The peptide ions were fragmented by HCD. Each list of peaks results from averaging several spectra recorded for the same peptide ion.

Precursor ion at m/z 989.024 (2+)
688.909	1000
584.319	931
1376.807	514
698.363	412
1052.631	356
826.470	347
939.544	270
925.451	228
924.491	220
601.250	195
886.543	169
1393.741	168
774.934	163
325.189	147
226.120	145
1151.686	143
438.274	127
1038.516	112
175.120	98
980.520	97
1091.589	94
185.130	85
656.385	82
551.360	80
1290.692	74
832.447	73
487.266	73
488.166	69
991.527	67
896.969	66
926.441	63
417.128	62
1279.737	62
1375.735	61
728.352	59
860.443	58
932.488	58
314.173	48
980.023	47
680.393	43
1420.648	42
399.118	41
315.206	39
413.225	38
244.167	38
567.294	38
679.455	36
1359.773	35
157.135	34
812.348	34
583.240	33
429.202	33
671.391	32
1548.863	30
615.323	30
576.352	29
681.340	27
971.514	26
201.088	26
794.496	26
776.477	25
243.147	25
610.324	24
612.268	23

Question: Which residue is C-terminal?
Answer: The residue is arginine (R).

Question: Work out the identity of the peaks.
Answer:
* 157.135 = a2
* 175.120 = y1
* 185.130 = b2
* 201.088 = internal AE
* 226.120 = internal PQ
* 243.147 = internal KN
* 314.173 = b3
* 325.189 = internal PQV
* 417.128 = internal EDGD
* 429.202 = b4
* 438.274 = internal PQVL
* 487.266 = y4
* 551.360 = internal PQVLI
* 567.294 = y5-NH3
* 576.352 = y10 2+
* 583.240 = b6-H2O
* 584.319 = y5
* 601.250 = b6
* 679.455 = internal PQVLIK
* 680.393 = y12-NH3 2+
* 681.340 = y6-NH3
* 688.909 = y12 2+
* 698.363 = y6
* 774.934 = y14 2+
* 832.447 = y15 2+
* 896.969 = y16 2+
* 932.488 = y17 2+
* 939.544 = y8
* 980.023 = precursor-H2O 2+
* 980.520 = precursor-NH3 2+
* 1038.516 = b10
* 1052.631 = y9
* 1359.773 = y12-NH3
* 1375.735 = b13-H2O
* 1376.807 = y12
* 1393.741 = b13
* 1548.863 = y14

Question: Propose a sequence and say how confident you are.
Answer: IAEDGDPQVLIKNPPSQR
Chance of being right: 0.99